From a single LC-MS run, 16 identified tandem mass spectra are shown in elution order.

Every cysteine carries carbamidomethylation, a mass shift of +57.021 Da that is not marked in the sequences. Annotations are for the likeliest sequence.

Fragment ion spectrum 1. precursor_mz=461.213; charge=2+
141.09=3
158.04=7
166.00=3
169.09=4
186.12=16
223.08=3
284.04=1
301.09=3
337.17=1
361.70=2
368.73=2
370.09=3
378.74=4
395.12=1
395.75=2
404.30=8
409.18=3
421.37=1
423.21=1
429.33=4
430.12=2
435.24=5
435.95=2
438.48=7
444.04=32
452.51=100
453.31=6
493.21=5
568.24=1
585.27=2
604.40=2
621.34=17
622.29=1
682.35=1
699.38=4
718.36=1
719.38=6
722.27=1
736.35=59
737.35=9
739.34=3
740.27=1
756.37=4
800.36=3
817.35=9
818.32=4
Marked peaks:
158.04: a2
166.00: y1
169.09: b2-17
186.12: b2
223.08: y2
301.09: b3
337.17: y3
368.73: y6^2
404.30: y7^2
429.33: b4
452.51: p-18^2
493.21: y4
585.27: b5
621.34: y5
622.29: y5 M+1
699.38: b6
719.38: y6-17
736.35: y6
737.35: y6 M+1
739.34: b7-17
740.27: b7-17 M+1
756.37: b7
Putative IDs:
- NADQRNGF (0.99)
Modified residues: none
Theoretical neutral mass: 920.4100 Da
Bond coverage: 7 of 7
Source protein: Immunoglobulin G-binding protein A (spa, P38507)
Observed mass: 920.411 Da
Stretches of unproven order: none

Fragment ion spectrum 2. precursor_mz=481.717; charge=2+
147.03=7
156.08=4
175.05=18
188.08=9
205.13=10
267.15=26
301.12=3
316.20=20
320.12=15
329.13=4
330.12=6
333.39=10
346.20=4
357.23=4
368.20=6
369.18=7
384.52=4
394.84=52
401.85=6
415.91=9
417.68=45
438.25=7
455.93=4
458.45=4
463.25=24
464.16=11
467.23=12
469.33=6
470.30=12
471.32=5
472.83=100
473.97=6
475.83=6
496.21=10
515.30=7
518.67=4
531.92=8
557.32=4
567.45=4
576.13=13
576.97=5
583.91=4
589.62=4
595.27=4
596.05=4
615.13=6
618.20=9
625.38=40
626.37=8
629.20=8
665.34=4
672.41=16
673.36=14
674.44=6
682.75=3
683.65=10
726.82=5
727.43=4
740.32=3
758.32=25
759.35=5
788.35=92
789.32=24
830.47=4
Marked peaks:
147.03: a2
175.05: b2
188.08: y1-17
205.13: y1
320.12: b3-18
368.20: y2
394.84: y5^2
438.25: y6^2
467.23: b4
472.83: p-18^2
496.21: y3
595.27: b5
625.38: y4
626.37: y4 M+1
740.32: b6-18
758.32: b6
759.35: b6 M+1
788.35: y5
789.32: y5 M+1
Putative IDs:
- SSYEKYW (0.99)
Modified residues: none
Theoretical neutral mass: 961.4181 Da
Bond coverage: 6 of 6
Source protein: Polymeric immunoglobulin receptor (PIGR, P01833)
Observed mass: 961.419 Da
Stretches of unproven order: none

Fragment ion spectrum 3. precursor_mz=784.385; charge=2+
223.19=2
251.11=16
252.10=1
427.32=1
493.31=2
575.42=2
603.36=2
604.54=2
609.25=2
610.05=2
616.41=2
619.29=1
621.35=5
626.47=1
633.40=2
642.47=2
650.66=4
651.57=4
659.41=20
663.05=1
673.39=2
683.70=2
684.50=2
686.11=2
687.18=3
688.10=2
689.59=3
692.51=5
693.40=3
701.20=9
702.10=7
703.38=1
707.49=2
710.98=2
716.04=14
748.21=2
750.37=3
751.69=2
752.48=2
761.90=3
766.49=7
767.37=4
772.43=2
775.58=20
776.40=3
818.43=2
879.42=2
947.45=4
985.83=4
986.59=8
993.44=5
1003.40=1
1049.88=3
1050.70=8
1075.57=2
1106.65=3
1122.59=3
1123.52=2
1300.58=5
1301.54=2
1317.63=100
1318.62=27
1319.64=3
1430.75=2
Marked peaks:
251.11: b2
621.35: y5
659.41: y11^2
673.39: b11^2
716.04: y12^2
750.37: y6
775.58: p-18^2
818.43: b7
879.42: y7
947.45: b8
993.44: y8
1075.57: b9
1106.65: y9
1300.58: y11-17
1301.54: y11-17 M+1
1317.63: y11
1318.62: y11 M+1
Putative IDs:
- HLPNLNEEQRNGF (0.99)
Modified residues: none
Theoretical neutral mass: 1566.7539 Da
Bond coverage: 9 of 12
Source protein: Immunoglobulin G-binding protein A (spa, P38507)
Observed mass: 1566.755 Da
Stretches of unproven order: P3-N4, R10-N11, G12-F13

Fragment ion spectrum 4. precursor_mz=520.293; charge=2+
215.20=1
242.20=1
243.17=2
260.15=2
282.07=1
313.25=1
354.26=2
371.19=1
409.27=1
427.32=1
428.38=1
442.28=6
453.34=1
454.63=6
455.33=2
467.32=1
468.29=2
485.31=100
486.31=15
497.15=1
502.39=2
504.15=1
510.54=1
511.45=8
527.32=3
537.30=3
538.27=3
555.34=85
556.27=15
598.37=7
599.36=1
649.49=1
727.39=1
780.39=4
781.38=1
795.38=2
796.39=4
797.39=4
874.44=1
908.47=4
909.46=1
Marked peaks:
243.17: y2-17
442.28: b4
468.29: y4-17
485.31: y4
486.31: y4 M+1
511.45: p-18^2
527.32: a5
537.30: b5-18
538.27: b5-17
555.34: b5
556.27: b5 M+1
598.37: y5
599.36: y5 M+1
780.39: b7
781.38: b7 M+1
Putative IDs:
- LAQELPQQL (0.99)
Modified residues: none
Theoretical neutral mass: 1038.5710 Da
Bond coverage: 3 of 8
Source protein: Complement C1r subcomponent-like protein (C1RL, Q9NZP8)
Observed mass: 1038.571 Da
Stretches of unproven order: L1-E4, P6-Q7, Q8-L9

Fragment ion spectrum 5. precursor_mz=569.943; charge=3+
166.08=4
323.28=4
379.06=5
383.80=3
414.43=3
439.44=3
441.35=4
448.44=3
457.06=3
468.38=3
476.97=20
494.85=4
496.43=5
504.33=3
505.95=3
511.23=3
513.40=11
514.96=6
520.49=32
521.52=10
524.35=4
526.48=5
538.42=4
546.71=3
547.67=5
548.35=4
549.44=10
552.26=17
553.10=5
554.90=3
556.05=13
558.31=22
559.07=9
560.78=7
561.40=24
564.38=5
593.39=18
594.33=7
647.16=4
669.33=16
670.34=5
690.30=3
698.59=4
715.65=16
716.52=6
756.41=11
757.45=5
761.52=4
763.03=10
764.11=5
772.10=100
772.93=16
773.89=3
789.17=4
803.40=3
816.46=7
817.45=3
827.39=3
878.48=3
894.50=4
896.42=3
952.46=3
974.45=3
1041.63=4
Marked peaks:
166.08: y1
323.28: b4
383.80: b8^2
441.35: b9^2
476.97: b10^2
504.33: b6-18
520.49: y9^2
549.44: b11-18^2
558.31: b11^2
593.39: y5
594.33: y5 M+1
669.33: b7
670.34: b7 M+1
715.65: b14^2
756.41: y6
757.45: y6 M+1
763.03: b15-18^2
772.10: b15^2
827.39: y7
952.46: b10
Putative IDs:
- GAHGAQFPDAYGKELF (0.99)
Modified residues: none
Theoretical neutral mass: 1706.8053 Da
Bond coverage: 8 of 15
Source protein: Transmembrane protein 256 (TMEM256, Q8N2U0)
Observed mass: 1706.807 Da
Stretches of unproven order: G1-G4, A5-F7, G12-E14

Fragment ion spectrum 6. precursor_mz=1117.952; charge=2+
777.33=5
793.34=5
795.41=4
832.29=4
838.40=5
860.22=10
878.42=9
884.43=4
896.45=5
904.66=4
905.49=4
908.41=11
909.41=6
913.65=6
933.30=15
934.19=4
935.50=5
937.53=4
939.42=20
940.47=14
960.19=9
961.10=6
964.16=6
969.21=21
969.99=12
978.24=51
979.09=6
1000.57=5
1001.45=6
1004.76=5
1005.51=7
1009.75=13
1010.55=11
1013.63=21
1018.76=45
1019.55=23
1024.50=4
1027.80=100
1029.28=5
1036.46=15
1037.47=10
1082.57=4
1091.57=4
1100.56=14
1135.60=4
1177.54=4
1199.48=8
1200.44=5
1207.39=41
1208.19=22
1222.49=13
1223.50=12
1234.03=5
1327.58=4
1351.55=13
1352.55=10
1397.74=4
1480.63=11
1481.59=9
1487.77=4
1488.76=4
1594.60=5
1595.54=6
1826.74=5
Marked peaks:
793.34: b7
884.43: y7
908.41: b8
909.41: b8 M+1
978.24: b16^2
1027.80: b17^2
1036.46: b9
1037.47: b9 M+1
1199.48: y9
1200.44: y9 M+1
1222.49: b10
1223.50: b10 M+1
1327.58: y10
1351.55: b11
1352.55: b11 M+1
1480.63: b12
1481.59: b12 M+1
1594.60: b13
1595.54: b13 M+1
Putative IDs:
- STFDRDADQWEENCAEVY (0.99)
Modified residues: only the fixed ones
Theoretical neutral mass: 2233.8858 Da
Bond coverage: 9 of 17
Source protein: Fibrinogen alpha chain (FGA, P02671)
Observed mass: 2233.889 Da
Stretches of unproven order: S1-A7, C14-E16

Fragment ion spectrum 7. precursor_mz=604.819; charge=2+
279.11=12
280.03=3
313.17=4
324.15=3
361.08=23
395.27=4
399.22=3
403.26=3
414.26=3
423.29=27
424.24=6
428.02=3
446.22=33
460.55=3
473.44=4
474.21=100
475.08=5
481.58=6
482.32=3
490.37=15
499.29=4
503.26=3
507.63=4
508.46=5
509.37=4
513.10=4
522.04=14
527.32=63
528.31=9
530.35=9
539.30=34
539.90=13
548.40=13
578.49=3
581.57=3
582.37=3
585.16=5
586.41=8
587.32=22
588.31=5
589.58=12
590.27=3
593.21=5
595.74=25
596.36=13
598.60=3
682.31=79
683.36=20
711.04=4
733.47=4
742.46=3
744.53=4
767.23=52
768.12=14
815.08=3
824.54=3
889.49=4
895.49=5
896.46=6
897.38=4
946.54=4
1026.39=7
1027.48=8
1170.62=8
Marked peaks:
313.17: b3
499.29: a5
527.32: b5
528.31: b5 M+1
585.16: y6
595.74: p-18^2
682.31: y7
683.36: y7 M+1
889.49: b9
896.46: y9
897.38: y9 M+1
946.54: b10
Putative IDs:
- QALDVPPPAGPF (0.98)
Modified residues: none
Theoretical neutral mass: 1207.6237 Da
Bond coverage: 5 of 11
Source protein: Napsin-A (NAPSA, O96009)
Observed mass: 1207.623 Da
Stretches of unproven order: Q1-L3, D4-V5, P7-A9, P11-F12

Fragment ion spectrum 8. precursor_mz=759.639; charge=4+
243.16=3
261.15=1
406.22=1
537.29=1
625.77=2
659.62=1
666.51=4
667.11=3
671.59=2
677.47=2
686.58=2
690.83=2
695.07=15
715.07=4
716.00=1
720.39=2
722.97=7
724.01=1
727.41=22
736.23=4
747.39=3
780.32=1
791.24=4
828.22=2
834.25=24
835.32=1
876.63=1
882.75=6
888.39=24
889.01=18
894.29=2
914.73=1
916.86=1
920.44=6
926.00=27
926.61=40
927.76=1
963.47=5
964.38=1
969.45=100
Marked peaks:
243.16: y2-18
666.51: y5
736.23: b13^2
834.25: b22^3
888.39: b23^3
926.00: b24^3
Putative IDs:
- AIKERIGYPDDIVSNDNKLNNEYLEL (0.90)
Modified residues: none
Theoretical neutral mass: 3034.5247 Da
Bond coverage: 5 of 25
Source protein: Neprilysin (MME, P08473)
Observed mass: 3034.527 Da
Stretches of unproven order: A1-V13, S14-N21, E25-L26

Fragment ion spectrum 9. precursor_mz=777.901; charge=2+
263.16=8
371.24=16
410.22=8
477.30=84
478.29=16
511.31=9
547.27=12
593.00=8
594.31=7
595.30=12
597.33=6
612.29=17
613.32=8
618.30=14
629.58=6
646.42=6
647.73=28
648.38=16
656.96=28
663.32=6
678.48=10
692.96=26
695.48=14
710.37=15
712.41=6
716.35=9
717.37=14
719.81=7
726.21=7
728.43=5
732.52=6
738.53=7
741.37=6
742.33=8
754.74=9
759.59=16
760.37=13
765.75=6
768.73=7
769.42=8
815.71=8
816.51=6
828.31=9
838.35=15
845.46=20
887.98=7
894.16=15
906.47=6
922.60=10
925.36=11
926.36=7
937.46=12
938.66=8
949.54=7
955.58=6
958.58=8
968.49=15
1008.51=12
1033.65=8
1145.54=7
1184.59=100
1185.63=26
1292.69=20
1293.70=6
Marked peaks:
263.16: y2
371.24: b3
410.22: y3
547.27: y4
593.00: y10^2
597.33: b5
618.30: y5
656.96: y11^2
695.48: b12^2
710.37: b6
717.37: y6
828.31: y7-17
838.35: b7
845.46: y7
937.46: b8
958.58: y8
1008.51: b9
1145.54: b10
1184.59: y10
1185.63: y10 M+1
1292.69: b11
1293.70: b11 M+1
Putative IDs:
- LEQPEIQVAHFPF (0.99)
Modified residues: none
Theoretical neutral mass: 1553.7878 Da
Bond coverage: 10 of 12
Source protein: Alpha-2-antiplasmin (SERPINF2, P08697)
Observed mass: 1553.787 Da
Stretches of unproven order: L1-E2, P4-E5

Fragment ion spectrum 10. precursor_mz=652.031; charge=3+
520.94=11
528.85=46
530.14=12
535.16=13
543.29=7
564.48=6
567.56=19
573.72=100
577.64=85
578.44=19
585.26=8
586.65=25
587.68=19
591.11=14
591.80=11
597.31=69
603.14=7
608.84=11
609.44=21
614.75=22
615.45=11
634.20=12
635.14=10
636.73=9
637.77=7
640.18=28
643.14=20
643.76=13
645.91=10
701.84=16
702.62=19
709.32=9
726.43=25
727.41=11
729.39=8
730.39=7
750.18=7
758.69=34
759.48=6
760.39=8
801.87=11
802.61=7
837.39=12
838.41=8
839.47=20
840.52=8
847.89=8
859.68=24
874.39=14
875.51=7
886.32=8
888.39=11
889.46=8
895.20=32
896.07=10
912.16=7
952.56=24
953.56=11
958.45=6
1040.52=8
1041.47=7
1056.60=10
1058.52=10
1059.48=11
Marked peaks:
573.72: b15^3
597.31: b16^3
614.75: y11^2
701.84: b12^2
726.43: b6
727.41: b6 M+1
758.69: b13^2
801.87: b14^2
839.47: b7
840.52: b7 M+1
859.68: b15^2
874.39: y8
875.51: y8 M+1
895.20: b16^2
952.56: b8
953.56: b8 M+1
Putative IDs:
- ELRIVDLIKGQHLSDAF (0.99)
Modified residues: none
Theoretical neutral mass: 1953.0684 Da
Bond coverage: 9 of 16
Source protein: Glutathione S-transferase theta-1 (GSTT1, P30711)
Observed mass: 1953.071 Da
Stretches of unproven order: E1-D6, G10-H12

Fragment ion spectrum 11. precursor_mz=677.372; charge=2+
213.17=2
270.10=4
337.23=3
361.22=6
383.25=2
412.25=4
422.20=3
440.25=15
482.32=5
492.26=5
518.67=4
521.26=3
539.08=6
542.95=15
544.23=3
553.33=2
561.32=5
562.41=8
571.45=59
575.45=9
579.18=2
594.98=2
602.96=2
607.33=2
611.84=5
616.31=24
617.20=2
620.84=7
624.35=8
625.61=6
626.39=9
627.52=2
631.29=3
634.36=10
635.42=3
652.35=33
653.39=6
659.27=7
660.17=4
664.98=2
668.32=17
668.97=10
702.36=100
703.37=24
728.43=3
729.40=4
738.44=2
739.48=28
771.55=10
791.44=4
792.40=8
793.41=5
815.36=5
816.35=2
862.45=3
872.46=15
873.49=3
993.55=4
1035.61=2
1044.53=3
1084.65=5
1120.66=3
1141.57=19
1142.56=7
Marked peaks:
213.17: b2
270.10: b3
361.22: y2
482.32: b5
492.26: y3
521.26: b6-18
542.95: y9^2
562.41: y10-18^2
571.45: y10^2
575.45: b11^2
620.84: y11^2
624.35: a7
634.36: b7-18
635.42: b7-18 M+1
652.35: b7
653.39: b7 M+1
668.32: p-18^2
702.36: y5
703.37: y5 M+1
815.36: y6
816.35: y6 M+1
862.45: b9
872.46: y7
873.49: y7 M+1
993.55: b10
1084.65: y9
1141.57: y10
1142.56: y10 M+1
Putative IDs:
- LVGPDGIPIMRW (0.99)
Modified residues: none
Theoretical neutral mass: 1352.7275 Da
Bond coverage: 9 of 11
Source protein: Glutathione peroxidase 3 (GPX3, P22352)
Observed mass: 1352.729 Da
Stretches of unproven order: P4-D5, P8-I9

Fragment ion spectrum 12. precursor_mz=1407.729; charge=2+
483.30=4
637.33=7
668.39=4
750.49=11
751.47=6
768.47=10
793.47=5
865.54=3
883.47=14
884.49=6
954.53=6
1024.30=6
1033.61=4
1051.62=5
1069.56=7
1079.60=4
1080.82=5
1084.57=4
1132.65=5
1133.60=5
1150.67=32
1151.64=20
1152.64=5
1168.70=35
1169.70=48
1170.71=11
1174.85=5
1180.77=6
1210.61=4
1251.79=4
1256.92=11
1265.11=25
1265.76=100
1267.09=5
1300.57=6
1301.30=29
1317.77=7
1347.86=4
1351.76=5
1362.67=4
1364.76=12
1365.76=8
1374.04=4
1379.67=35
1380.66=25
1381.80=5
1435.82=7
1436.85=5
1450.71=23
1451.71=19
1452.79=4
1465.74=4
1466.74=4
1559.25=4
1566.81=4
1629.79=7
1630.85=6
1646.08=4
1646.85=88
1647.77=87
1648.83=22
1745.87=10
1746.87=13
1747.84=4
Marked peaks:
637.33: b7-18
750.49: b8-18
768.47: b8
793.47: y7
865.54: b9
1051.62: b11-18
1069.56: b11
1080.82: y20^2
1150.67: b12-18
1168.70: b12
1169.70: y10
1170.71: y10 M+1
1265.11: y24^2
1265.76: b13
1347.86: b14-17
1362.67: y12-17
1364.76: b14
1365.76: b14 M+1
1379.67: y12
1380.66: y12 M+1
1435.82: b15
1436.85: b15 M+1
1450.71: y13
1451.71: y13 M+1
1629.79: y15-17
1630.85: y15-17 M+1
1646.08: b17
1646.85: y15
1647.77: y15 M+1
1745.87: y16
1746.87: y16 M+1
Putative IDs:
- LTAPGSQLPGFVPVAPICTDKINAANY (0.90)
Modified residues: only the fixed ones
Theoretical neutral mass: 2813.4422 Da
Bond coverage: 11 of 26
Source protein: Putative protein-lysine deacylase ABHD14B (ABHD14B, Q96IU4)
Observed mass: 2813.443 Da
Stretches of unproven order: L1-A3, P4-Q7, G10-F11, P16-I17, C18-D20, K21-Y27

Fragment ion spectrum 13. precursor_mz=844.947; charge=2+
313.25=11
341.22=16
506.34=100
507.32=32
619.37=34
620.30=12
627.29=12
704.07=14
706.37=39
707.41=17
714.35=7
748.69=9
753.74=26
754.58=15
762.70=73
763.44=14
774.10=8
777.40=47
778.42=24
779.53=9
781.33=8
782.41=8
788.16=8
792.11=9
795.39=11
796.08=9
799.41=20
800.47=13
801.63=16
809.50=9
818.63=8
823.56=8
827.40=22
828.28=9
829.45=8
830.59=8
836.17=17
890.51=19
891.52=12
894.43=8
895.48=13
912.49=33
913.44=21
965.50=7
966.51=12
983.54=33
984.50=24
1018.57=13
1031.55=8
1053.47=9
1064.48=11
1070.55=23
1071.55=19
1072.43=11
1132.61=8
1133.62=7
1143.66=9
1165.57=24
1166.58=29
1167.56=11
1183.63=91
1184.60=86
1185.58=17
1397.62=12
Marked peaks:
506.34: y5
507.32: y5 M+1
619.37: y6
620.30: y6 M+1
706.37: y7
707.41: y7 M+1
777.40: y8
778.42: y8 M+1
781.33: b7-18
782.41: b7-17
799.41: b7
836.17: p-18^2
890.51: y9
891.52: y9 M+1
894.43: b8-18
895.48: b8-17
912.49: b8
913.44: b8 M+1
965.50: b9-18
966.51: b9-17
983.54: b9
984.50: b9 M+1
1018.57: y10
1053.47: b10-17
1070.55: b10
1071.55: b10 M+1
1132.61: y11
1133.62: y11 M+1
1165.57: b11-18
1166.58: b11-17
1167.56: b11-17 M+1
1183.63: b11
Putative IDs:
- LDLSQNQIASLPSGVF (0.90)
Modified residues: none
Theoretical neutral mass: 1687.8781 Da
Bond coverage: 7 of 15
Source protein: Vasorin (VASN, Q6EMK4)
Observed mass: 1687.879 Da
Stretches of unproven order: L1-Q5, P12-F16

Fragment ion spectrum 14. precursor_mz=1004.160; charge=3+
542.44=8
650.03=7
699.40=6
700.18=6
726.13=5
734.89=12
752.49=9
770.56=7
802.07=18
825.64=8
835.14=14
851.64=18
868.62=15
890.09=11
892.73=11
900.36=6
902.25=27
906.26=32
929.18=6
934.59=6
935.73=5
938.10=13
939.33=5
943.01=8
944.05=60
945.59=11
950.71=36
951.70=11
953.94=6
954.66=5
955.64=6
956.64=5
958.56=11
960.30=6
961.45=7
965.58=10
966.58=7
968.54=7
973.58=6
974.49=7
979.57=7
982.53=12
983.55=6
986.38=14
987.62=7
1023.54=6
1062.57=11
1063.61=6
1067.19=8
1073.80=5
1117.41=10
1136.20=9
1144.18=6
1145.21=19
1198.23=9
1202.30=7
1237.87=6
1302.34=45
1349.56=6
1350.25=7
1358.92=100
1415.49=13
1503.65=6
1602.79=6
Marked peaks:
542.44: b10^2
650.03: b12^2
699.40: b13^2
734.89: b14^2
770.56: b15^2
835.14: b16^2
892.73: b17^2
965.58: y9
1023.54: b19^2
1062.57: y10-18
1063.61: y10-18 M+1
1067.19: b20^2
1136.20: b22-18^2
1145.21: b22^2
1202.30: b23^2
1237.87: b24^2
1302.34: b25^2
1358.92: b26^2
1415.49: b27^2
Putative IDs:
- TPQTRLGETVSQVAAEDFDSGVNAELIY (0.99)
Modified residues: none
Theoretical neutral mass: 3009.4567 Da
Bond coverage: 15 of 27
Source protein: Protocadherin-1 (PCDH1, Q08174)
Observed mass: 3009.458 Da
Stretches of unproven order: T1-V10, S11-Q12, F18-D19, G21-V22

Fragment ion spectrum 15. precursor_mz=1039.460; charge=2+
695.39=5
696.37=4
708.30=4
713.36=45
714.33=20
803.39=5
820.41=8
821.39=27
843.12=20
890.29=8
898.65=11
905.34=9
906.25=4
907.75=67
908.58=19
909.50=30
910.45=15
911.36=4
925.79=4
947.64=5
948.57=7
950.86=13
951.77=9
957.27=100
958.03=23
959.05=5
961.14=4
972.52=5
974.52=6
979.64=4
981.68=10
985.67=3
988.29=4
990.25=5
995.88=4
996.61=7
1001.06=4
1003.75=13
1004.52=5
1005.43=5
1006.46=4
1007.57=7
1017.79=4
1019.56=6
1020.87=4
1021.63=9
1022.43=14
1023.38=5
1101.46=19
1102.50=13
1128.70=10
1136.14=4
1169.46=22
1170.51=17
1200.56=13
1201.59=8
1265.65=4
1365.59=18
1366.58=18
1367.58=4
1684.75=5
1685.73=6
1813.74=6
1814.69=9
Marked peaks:
695.39: b7-18
713.36: b7
714.33: b7 M+1
909.50: b9
910.45: b9 M+1
1022.43: b10-18
1023.38: b10-18 M+1
1169.46: y10
1170.51: y10 M+1
1365.59: y12
1366.58: y12 M+1
1684.75: b16
1685.73: b16 M+1
1813.74: b17
Putative IDs:
- CPTGSPIPVMEGDDDIEVF (0.90)
Modified residues: only the fixed ones
Theoretical neutral mass: 2076.9020 Da
Bond coverage: 4 of 18
Source protein: Bis(monoacylglycero)phosphate synthase CLN5 (CLN5, O75503)
Observed mass: 2076.905 Da
Stretches of unproven order: C1-I7, P8-V9, M10-I16, V18-F19

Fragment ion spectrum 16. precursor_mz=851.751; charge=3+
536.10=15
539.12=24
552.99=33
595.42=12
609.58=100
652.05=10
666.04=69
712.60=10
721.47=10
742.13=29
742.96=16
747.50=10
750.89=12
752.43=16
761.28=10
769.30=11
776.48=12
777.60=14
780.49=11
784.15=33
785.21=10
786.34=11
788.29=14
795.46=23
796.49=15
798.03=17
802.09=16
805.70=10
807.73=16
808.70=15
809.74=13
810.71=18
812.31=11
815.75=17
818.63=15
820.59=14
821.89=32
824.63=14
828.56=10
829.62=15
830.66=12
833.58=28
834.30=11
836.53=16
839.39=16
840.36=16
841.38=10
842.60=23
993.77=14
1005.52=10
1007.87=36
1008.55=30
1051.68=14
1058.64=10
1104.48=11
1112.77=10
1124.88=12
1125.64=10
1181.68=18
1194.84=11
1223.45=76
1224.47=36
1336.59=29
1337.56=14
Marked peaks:
539.12: y4
552.99: b9^2
609.58: b10^2
666.04: b11^2
795.46: b6
821.89: b14^2
1005.52: b8
1007.87: b17^2
1104.48: b9
1194.84: b20^2
1223.45: y10
1224.47: y10 M+1
1336.59: y11
1337.56: y11 M+1
Putative IDs:
- SERQFFPIVIIPTNDEQPEM(+15.99)F (0.90)
Modified residues: oxidation on M20
Theoretical neutral mass: 2552.2257 Da
Bond coverage: 8 of 20
Source protein: FRAS1-related extracellular matrix protein 2 (FREM2, Q5SZK8)
Observed mass: 2552.231 Da
Stretches of unproven order: S1-F6, P7-I8, P12-N14, D15-Q17, P18-M20

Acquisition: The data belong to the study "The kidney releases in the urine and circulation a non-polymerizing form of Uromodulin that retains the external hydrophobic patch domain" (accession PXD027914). organism=Homo sapiens. Cleavage enzyme: chymotrypsin. The data were collected using CID fragmentation. Expect fragment mass errors of up to 0.5 m/z.